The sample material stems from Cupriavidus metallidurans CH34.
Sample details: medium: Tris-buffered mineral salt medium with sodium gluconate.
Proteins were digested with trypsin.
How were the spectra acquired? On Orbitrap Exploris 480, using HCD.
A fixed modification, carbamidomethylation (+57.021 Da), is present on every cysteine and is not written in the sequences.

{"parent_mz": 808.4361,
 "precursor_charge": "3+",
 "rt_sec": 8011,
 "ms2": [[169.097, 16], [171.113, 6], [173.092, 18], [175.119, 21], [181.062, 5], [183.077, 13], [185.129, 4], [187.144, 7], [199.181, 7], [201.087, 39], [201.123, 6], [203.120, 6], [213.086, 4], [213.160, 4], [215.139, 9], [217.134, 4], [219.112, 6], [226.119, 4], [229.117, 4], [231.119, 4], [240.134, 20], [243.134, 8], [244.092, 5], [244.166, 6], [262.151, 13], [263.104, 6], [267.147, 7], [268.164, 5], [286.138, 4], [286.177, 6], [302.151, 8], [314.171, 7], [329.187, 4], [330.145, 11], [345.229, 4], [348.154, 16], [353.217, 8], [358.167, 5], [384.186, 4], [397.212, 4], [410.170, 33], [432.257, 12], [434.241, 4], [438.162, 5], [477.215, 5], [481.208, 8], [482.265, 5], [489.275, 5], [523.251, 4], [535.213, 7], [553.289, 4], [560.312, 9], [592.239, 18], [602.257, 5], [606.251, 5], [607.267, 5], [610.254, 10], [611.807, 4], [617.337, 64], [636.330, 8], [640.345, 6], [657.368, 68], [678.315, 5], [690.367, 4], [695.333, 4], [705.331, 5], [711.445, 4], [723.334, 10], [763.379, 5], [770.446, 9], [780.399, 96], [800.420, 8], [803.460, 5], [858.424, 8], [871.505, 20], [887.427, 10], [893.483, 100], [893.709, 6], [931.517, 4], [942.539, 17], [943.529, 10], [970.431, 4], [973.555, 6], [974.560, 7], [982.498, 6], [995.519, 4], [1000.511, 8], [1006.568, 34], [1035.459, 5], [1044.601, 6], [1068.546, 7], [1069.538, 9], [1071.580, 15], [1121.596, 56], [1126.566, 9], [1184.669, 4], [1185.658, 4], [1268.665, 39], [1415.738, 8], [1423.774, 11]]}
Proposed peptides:
1) VMQDGASVVLPAALEATLPANTVR [0.99]
PTMs: none
Calculated mass: 2422.2890 Da
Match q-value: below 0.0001
From protein: NADH-quinone oxidoreductase (nuoG, Q1LPV7)
Position in protein: 729-752
Species: Cupriavidus metallidurans
Observed mass: 2422.286 Da
Order not fixed by the main ion series: V1-M2, Q3-A6, S7-V9, P11-A13, N21-V23
Explained peaks: 175.119 is y1, 203.120 is a2, 231.119 is b2, 329.187 is y6^2+, 489.275 is y4, 560.312 is y5, 602.257 is b6, 640.345 is y6-17, 657.368 is y6, 770.446 is y7, 871.505 is y8, 887.427 is b9, 942.539 is y9, 982.498 is b10-18, 1000.511 is b10, 1071.580 is y10, 1184.669 is y11, 1423.774 is y14